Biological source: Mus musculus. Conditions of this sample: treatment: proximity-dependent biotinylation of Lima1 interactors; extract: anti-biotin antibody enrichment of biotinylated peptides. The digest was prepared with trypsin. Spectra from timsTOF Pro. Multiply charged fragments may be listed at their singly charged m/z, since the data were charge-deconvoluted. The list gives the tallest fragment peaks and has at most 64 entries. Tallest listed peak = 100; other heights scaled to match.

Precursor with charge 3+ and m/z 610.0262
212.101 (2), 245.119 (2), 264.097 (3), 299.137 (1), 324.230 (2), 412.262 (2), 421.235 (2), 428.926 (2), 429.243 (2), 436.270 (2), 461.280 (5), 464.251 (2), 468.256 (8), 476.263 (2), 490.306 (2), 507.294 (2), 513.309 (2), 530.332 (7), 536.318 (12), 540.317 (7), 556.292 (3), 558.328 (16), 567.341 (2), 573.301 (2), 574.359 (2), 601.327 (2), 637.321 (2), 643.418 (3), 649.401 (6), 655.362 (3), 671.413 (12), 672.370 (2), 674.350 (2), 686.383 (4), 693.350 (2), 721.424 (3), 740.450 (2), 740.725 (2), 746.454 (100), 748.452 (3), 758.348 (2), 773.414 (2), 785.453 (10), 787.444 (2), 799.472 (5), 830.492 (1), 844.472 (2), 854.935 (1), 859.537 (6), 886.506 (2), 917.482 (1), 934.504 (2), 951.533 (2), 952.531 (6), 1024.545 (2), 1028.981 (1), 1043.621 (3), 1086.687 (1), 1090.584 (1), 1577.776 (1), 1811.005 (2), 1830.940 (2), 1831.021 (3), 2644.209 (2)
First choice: PLLSFINPSIPITFLR (confident)
PTMs: none
Chemical formula: C89H142N20O21
Theoretical neutral mass: 1827.0658 Da
Mass error: -5.0 ppm
Cleavages seen: 8 of 15
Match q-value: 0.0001
Protein's organism: Mus musculus
Neutral mass: 1827.057 Da
Residues the ladder does not order: P1-L3, S4-F5, P8-S9, T13-R16
Ion assignments: 536.318 is y4, 649.401 is y5, 746.454 is y6, 859.537 is y7, 1043.621 is y9, 324.230 is b3, 558.328 is b5, 671.413 is b6, 785.453 is b7, 513.309 is y9-H2O(2+), 540.317 is b5-H2O, 951.533 is b9-H2O, 530.332 is a5, 643.418 is a6, 212.101 is internal NP, 299.137 is internal NPS